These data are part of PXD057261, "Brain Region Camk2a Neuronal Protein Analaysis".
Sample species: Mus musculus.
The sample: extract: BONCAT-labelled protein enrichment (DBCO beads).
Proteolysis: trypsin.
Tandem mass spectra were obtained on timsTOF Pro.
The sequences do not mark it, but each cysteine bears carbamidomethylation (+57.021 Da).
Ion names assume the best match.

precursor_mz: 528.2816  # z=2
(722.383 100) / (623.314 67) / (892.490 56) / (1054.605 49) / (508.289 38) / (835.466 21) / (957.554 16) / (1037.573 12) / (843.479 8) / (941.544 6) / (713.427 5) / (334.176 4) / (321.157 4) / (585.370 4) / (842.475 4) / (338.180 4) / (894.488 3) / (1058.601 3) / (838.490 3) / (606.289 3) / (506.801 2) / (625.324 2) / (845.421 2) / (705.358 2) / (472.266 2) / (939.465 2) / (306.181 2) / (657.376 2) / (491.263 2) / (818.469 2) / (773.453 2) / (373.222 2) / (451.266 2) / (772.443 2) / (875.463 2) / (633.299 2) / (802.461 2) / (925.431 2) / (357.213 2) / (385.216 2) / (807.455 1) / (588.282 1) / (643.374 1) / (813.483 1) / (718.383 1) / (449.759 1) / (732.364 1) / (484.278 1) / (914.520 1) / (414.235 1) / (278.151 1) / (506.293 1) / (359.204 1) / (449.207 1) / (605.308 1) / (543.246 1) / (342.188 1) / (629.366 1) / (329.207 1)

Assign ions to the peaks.
338.180,y2 +YR
451.266,y3 +I
508.289,y4 +G
623.314,y5 +D
722.383,y6 +V
835.466,y7 +I
892.490,y8 +G
334.176,b3 +YGI
718.383,b7
321.157,y2-NH3
491.263,y4-NH3
605.308,y5-H2O
606.289,y5-NH3
705.358,y6-NH3
875.463,y8-NH3
306.181,a3

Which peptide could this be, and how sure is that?
YGIVDGIYR (confidence 99%)